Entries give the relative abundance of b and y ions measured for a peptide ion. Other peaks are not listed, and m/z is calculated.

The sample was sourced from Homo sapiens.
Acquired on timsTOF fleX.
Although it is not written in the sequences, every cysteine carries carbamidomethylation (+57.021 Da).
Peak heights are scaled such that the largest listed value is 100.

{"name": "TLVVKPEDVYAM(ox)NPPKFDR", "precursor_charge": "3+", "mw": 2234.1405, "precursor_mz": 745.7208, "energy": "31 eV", "mz_values": [413.276, 608.335, 627.800, 662.362, 759.415, 847.896, 873.458, 882.493, 911.943, 981.562, 1020.493], "intensity_values": [45, 100, 43, 95, 56, 97, 65, 38, 81, 48, 27], "label": ["b4", "b11^2", "y10^2", "y5", "y6", "y14^2", "y7", "b8", "y15^2", "b9", "y8"]}

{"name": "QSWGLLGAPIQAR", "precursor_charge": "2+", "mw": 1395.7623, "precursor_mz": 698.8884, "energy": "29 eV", "mz_values": [374.215, 402.177, 572.283, 584.352, 655.389, 685.367, 712.410, 742.388, 813.425, 825.494, 938.578, 995.600, 1181.679, 1268.711], "intensity_values": [38, 35, 54, 80, 37, 100, 74, 28, 11, 81, 14, 46, 7, 26], "label": ["y3", "b3", "b5", "y5", "y6", "b6", "y7", "b7", "b8", "y8", "y9", "y10", "y11", "y12"]}

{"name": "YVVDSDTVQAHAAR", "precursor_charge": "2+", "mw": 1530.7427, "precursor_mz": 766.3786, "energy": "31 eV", "mz_values": [263.139, 317.193, 362.207, 454.252, 477.234, 525.289, 653.348, 679.293, 752.416, 780.341, 853.464, 879.409, 968.491, 1007.468, 1055.523, 1078.505, 1170.550, 1215.564, 1269.618, 1286.601], "intensity_values": [100, 62, 35, 43, 48, 42, 85, 65, 30, 25, 35, 6, 18, 55, 25, 17, 72, 19, 31, 14], "label": ["b2", "y3", "b3", "y4", "b4", "y5", "y6", "b6", "y7", "b7", "y8", "b8", "y9", "b9", "y10", "b10", "y11", "b11", "y12", "b12"]}